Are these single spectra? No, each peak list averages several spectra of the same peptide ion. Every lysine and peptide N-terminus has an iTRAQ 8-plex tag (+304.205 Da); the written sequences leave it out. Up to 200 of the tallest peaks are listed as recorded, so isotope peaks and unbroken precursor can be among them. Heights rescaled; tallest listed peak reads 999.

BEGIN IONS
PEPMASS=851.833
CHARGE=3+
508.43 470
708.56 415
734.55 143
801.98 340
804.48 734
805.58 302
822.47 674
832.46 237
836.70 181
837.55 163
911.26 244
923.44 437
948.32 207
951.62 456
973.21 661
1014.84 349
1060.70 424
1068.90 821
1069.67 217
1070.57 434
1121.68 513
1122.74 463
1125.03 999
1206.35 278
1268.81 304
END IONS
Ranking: {"LAMLAFLGFVVQHNVTGK": "near certain, 99%"}
Mods: only the fixed ones
Bond coverage: 10 of 17
Organism: Arabidopsis thaliana
Fragment ions: 508.43 -> y2 | 708.56 -> y4 | 801.98 -> y12++ | 804.48 -> b5 | 805.58 -> b5 13C | 822.47 -> y5 | 911.26 -> y14++ | 923.44 -> b14++ | 951.62 -> b6 | 973.21 -> b15++ | 1014.84 -> b16-H2O++ | 1068.90 -> y17++ | 1121.68 -> b8 | 1268.81 -> b9

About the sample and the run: The biological source of the sample is Arabidopsis thaliana. Frag. method: CID. Fragment tolerance: 0.5 m/z.